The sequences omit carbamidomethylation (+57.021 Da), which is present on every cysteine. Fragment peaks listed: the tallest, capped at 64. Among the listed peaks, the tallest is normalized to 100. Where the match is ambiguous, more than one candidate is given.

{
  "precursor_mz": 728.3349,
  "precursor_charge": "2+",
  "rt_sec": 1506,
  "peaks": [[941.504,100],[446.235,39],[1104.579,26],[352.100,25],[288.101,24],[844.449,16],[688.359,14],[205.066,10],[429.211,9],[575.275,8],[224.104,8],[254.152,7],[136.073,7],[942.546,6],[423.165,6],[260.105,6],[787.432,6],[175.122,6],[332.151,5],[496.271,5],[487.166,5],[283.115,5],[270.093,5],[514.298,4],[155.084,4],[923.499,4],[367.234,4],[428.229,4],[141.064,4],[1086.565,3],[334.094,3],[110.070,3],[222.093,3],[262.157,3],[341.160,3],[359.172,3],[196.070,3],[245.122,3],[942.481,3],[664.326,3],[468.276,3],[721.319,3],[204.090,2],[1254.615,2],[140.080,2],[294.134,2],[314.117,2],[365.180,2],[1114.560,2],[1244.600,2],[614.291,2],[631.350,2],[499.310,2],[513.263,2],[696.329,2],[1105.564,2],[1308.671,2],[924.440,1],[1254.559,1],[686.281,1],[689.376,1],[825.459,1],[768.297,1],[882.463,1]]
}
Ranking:
  M(+15.99)GM(+15.99)YPGVLEPSSR: 99%
PTMs: oxidation on M1 and oxidation on M3
Precursor error: +1.3 ppm
Intensity explained: 72%
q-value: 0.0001
Measured neutral mass: 1454.655 Da
Annotation: 175.12 -> y1, 446.24 -> y4, 575.28 -> y5, 688.36 -> y6, 787.43 -> y7, 844.45 -> y8, 941.50 -> y9, 1104.58 -> y10, 205.07 -> b2, 352.10 -> b3, 768.30 -> b7, 245.12 -> y2-NH3, 332.15 -> y3-NH3, 428.23 -> y4-H2O, 429.21 -> y4-NH3, 923.50 -> y9-H2O, 1086.57 -> y10-H2O, 288.10 -> b3-CH4SO, 334.09 -> b3-H2O, 696.33 -> precursor-CH4SO 2+, 254.15 -> internal PGV, 367.23 -> internal PGVL, 136.07 -> imm Y

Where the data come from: The sample was prepared from Oryctolagus cuniculus. The sample: strain: paternal line R; material: seminal plasma; extract: 1D SDS-PAGE gel slices, in-gel trypsin digest. Proteins were subjected to digestion with trypsin. The data come from TripleTOF 5600.